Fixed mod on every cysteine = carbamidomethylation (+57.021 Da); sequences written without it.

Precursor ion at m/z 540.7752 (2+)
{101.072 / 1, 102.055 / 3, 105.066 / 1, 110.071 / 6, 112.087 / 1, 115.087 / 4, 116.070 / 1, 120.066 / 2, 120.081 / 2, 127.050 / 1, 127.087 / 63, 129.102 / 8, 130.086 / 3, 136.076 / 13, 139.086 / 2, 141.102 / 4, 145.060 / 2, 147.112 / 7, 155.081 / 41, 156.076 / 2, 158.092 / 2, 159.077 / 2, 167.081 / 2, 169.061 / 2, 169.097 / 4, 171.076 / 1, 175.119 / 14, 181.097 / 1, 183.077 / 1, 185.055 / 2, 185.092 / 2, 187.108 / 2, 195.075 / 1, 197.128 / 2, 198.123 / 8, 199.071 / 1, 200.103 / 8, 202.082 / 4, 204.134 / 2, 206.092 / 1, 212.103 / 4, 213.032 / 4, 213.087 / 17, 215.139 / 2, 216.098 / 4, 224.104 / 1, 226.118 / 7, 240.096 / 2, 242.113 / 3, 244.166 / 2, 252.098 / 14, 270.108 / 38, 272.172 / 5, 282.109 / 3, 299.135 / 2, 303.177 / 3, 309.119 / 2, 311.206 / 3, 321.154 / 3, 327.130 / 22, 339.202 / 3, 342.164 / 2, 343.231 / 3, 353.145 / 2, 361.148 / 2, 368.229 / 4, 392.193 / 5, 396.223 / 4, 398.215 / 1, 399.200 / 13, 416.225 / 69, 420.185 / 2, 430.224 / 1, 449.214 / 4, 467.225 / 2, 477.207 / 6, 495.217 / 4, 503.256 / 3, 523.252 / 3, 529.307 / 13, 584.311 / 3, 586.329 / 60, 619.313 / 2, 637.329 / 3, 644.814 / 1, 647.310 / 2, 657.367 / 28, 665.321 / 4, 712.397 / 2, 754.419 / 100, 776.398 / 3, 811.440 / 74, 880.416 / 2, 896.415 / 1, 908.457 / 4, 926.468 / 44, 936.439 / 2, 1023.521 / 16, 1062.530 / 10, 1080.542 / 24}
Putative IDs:
* GPDGPAGLP[Oxidation]GAR	90%
Elemental formula: C45H73N15O16
Mass error: -0.1 ppm
Explained intensity: 79%
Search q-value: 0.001
From protein: Collagen, type IX, alpha 1a precursor (col9a1a, B3DJC9)
Protein positions: 390-401
Organism: Danio rerio
Stretches of unproven order: G10-A11
Identified fragments: y1 at 175.119 | y3 at 303.177 | y4 at 416.225 | y5 at 529.307 | y6 at 586.329 | y7 at 657.367 | y8 at 754.419 | y9 at 811.440 | y10 at 926.468 | y11 at 1023.521 | b2 at 155.081 | b3 at 270.108 | b4 at 327.130 | b6 at 495.217 | b8 at 665.321 | y1-NH3 at 158.092 | y4-H2O at 398.215 | y4-NH3 at 399.200 | y10-H2O at 908.457 | y11-H2O++ at 503.256 | b3-H2O at 252.098 | b4-H2O at 309.119 | b6-H2O at 477.207 | b8-H2O at 647.310 | a2 at 127.087 | a3 at 242.113 | a4 at 299.135 | a6 at 467.225 | a8 at 637.329 | p at 1080.542 | int. PA-CO at 141.102 | int. PA at 169.097 | int. P[Oxidation]G at 171.076 | int. PD-CO at 185.092 | int. PD at 213.087 | int. GPA at 226.118 | int. PAGL at 339.202 | imm. R-NH3 at 112.087

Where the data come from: Biological source: Danio rerio. The sample: material: larval heads. The proteins were cleaved with trypsin. Instrument = Q Exactive. The peak lists were processed by MaxQuant, which moves fragments of known charge to their 1+ m/z.